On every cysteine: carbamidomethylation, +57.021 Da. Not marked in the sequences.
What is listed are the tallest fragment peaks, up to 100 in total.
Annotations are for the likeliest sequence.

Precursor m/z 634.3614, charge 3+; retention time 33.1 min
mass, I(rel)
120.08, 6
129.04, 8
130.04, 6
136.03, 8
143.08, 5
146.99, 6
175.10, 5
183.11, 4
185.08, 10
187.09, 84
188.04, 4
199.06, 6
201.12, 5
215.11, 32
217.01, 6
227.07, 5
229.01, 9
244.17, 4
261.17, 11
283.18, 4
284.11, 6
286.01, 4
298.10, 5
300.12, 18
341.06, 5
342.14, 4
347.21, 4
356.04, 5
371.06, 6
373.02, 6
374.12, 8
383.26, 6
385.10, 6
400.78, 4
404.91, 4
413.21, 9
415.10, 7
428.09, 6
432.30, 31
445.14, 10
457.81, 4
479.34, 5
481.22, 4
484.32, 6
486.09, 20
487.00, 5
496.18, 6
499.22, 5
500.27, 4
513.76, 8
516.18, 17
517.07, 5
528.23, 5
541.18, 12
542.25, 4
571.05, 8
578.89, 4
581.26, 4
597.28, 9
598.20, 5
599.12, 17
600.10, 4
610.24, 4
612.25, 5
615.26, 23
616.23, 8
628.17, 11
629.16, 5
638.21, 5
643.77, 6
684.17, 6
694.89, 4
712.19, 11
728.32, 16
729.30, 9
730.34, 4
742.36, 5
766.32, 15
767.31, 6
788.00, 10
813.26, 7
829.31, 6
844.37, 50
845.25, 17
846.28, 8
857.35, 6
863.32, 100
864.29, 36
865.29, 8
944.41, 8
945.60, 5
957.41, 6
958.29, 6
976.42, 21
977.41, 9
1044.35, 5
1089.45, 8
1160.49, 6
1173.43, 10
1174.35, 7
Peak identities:
mz,ion
146.99,y1+
261.17,y2+
374.12,y3+
445.14,y4+
516.18,y5+
615.26,y6+
728.32,y7+
857.35,y8+
944.41,y9+
341.06,b3+
215.11,b4++
541.18,b5+
844.37,b8+
957.41,b9+
1044.35,b10+
1173.43,b11+
643.77,b12++
597.28,y6-H2O+
610.24,b6-H2O+
712.19,b7-NH3+
513.76,b10-H2O++
129.04,a1+ or y1-H2O+
628.17,b6+ or y12-H2O++
517.07,y5+ M+1
542.25,b5+ M+1
616.23,y6+ M+1
845.25,b8+ M+1
945.60,y9+ M+1
1174.35,b11+ M+1
Possible sequences:
1. RLASLSTDLSEIVAALNK, confident
Modifications: none
Formula: C82H145N23O28
Calculated monoisotopic mass: 1900.0629 Da
Error: -0.3 ppm
Bonds covered: 13 of 17
Protein match: La protein homolog (La, P40796)
Protein's organism: Drosophila melanogaster

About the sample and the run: The study covers Drosophila melanogaster and Homo sapiens. The study identifies INTS13 germline variants in families with an oral-facial-digital ciliopathy and tests how they affect Integrator complex assembly. These runs are affinity pull-downs from nuclear extracts of S2 cells expressing tagged wild-type INTS13, the two patient-derived INTS13 variants, or INTS15, compared with control pull-downs, to identify co-purifying Integrator subunits. The sample: strain: S2. enzyme=trypsin. Analysis was carried out on Orbitrap Fusion. Fragment tolerance: 0.5 m/z.